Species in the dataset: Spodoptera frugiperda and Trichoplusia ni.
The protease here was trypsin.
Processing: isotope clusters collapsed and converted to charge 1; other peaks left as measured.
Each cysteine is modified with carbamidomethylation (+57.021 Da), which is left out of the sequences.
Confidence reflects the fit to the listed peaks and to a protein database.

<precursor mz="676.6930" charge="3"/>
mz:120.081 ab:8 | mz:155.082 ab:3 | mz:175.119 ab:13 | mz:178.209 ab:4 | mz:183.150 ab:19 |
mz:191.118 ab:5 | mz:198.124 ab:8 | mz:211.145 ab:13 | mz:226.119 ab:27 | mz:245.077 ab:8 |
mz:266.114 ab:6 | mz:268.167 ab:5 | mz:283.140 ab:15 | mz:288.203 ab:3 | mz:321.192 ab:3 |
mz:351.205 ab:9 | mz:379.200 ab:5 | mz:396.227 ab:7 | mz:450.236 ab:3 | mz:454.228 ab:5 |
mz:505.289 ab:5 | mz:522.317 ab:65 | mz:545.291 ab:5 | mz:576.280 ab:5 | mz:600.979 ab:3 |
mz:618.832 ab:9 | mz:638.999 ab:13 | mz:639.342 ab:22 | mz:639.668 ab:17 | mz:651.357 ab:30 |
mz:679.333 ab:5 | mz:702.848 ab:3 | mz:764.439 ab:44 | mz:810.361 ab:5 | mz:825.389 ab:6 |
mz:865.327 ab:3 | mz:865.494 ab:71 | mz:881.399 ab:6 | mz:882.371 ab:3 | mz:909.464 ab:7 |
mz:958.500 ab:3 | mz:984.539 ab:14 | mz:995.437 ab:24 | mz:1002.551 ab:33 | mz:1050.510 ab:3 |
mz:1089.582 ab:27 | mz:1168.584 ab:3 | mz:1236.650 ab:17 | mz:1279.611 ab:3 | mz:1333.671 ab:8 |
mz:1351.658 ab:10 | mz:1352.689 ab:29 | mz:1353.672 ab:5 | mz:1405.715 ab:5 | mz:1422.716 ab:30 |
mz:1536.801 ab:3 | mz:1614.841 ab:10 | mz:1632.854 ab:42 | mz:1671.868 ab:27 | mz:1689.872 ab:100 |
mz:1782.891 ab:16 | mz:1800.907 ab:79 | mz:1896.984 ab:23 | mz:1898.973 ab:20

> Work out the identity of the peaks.
- y1+, 175.119
- y2+, 288.203
- y4+, 522.317
- y5+, 651.357
- y6+, 764.439
- y7+, 865.494
- y8+, 1002.551
- y9+, 1089.582
- y9++, 545.291
- y10+, 1236.650
- y10++, 618.832
- y12+, 1422.716
- y14+, 1632.854
- y15+, 1689.872
- y16++, 909.464
- y17+++, 638.999
- b2+, 211.145
- b4+, 396.227
- y4-NH3+, 505.289
- y8-H2O+, 984.539
- y11-H2O+, 1333.671
- y12-H2O++, 702.848
- y14-H2O+, 1614.841
- y15-H2O+, 1671.868
- y16-NH3+, 1800.907
- y17-H2O+, 1896.984
- b3-H2O+, 321.192
- b4-NH3+, 379.200
- a2+, 183.150
- GP internal, 155.082
- PQ-CO internal, 198.124
- PQ internal, 226.119
- GPL internal, 268.167
- PQG internal, 283.140
- imm. F, 120.081

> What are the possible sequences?
LPQGPLADFSHTIEPHLR
Confidence: 99%
Runners-up: none in contention